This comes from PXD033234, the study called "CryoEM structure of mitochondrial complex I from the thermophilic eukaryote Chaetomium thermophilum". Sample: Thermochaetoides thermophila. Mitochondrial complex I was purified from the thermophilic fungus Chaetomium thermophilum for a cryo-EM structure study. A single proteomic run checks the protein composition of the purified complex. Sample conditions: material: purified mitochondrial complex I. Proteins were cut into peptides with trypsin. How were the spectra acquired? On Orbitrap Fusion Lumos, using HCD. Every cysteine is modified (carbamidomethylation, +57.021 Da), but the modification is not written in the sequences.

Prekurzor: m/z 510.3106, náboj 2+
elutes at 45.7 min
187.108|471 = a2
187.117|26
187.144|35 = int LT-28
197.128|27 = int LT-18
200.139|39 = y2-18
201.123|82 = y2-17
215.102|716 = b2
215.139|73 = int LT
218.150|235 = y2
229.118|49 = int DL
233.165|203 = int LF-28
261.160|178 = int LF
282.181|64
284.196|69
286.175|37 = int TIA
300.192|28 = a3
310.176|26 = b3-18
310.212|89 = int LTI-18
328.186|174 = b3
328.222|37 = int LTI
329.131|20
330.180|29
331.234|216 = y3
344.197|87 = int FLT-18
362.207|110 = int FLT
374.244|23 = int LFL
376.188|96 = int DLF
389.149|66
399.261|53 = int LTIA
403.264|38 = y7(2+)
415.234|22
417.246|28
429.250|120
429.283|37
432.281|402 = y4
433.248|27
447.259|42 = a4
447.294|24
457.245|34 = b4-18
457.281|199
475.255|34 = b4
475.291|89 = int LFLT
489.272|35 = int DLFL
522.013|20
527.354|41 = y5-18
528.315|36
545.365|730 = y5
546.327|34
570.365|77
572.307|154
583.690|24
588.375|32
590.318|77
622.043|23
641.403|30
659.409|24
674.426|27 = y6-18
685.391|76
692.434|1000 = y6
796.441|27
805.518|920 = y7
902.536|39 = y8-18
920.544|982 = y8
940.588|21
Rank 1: VDLFLTIAK
Probability: 0.99
Modifications: none; Elemental formula: C49H82N10O13; Calculated mass: 1018.6063 Da; Precursor error: +0.4 ppm; Bond coverage: 7 of 8; From protein: Calnexin-like protein (CTHT_0053590, G0SBH4); Protein positions: 486-494; Protein's organism: Chaetomium thermophilum; Neutral mass: 1018.607 Da; Stretches of unproven order: A8-K9